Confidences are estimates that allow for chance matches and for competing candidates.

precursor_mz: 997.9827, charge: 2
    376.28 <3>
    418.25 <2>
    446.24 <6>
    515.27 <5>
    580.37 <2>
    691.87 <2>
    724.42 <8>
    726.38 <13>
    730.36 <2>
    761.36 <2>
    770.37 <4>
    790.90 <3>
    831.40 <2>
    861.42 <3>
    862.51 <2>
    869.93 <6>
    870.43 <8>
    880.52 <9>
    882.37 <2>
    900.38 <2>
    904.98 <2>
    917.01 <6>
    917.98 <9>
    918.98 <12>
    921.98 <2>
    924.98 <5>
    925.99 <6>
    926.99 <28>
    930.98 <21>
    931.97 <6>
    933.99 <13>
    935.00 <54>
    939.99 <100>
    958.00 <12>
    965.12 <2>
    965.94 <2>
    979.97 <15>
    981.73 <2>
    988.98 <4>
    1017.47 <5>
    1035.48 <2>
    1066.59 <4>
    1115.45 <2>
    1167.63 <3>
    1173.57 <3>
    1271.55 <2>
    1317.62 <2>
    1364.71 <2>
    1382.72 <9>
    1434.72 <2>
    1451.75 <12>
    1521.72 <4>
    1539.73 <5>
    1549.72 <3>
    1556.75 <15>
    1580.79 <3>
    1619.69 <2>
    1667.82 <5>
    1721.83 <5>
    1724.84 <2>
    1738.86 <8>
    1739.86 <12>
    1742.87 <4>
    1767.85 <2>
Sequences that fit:
- [TMT6plex]-SES[Phospho]GGTTGERGSGFK[TMT6plex] (confidence 0.99)
PTMs: a TMT 6/10/11-plex tag on the N-terminus, phosphorylation on S3 and a TMT 6/10/11-plex tag on K15; Bond coverage: 8 of 14; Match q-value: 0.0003; Protein: High mobility group protein B3, putative (PF3D7_1205800, Q8I5Y7); Residues: 963-977; Organism: Plasmodium falciparum; Measured neutral mass: 1993.951 Da
Peak assignments: 376.28 -> y1, 418.25 -> a2, 446.24 -> b2, 515.27 -> b3-H3PO4, 580.37 -> y3, 691.87 -> y12 2+, 724.42 -> y5, 726.38 -> y13-H3PO4 2+, 730.36 -> b6-H3PO4, 761.36 -> b14-H3PO4 2+, 790.90 -> y14-H3PO4 2+, 831.40 -> b7-H3PO4, 862.51 -> y6-H2O, 880.52 -> y6, 988.98 -> precursor-H2O 2+, 1017.47 -> b9-H3PO4, 1066.59 -> y8, 1115.45 -> b9, 1167.63 -> y9, 1173.57 -> b10-H3PO4, 1271.55 -> b10, 1317.62 -> b12-H3PO4, 1364.71 -> y12-H2O, 1382.72 -> y12, 1451.75 -> y13-H3PO4, 1521.72 -> b14-H3PO4, 1549.72 -> y13, 1580.79 -> y14-H3PO4, 1619.69 -> b14

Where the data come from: The sample analysed here came from Plasmodium falciparum 3D7. Saponin-lysed schizont pellets, urea lysis, LysC/trypsin digestion, TMT10plex labelling and pooling, SMOAC (TiO2 then Fe-NTA) phosphopeptide enrichment, basic reversed-phase fractionation; Orbitrap Eclipse with HCD MS2 or SPS-MS3 acquisition. Sample details: strain: 3D7 DiCre PP7-HA:loxP; material: schizonts (saponin-lysed parasite pellet); medium: RPMI 1640 with Albumax II in human erythrocytes; extract: SMOAC phosphopeptide enrichment, basic reversed-phase fractionation; tmt channels: vehicle (DMSO) vs rapamycin-induced PP7 disruption, 5 each; fraction: fraction 4. Enzyme: trypsin. Run on Orbitrap Eclipse, fragmented with CID.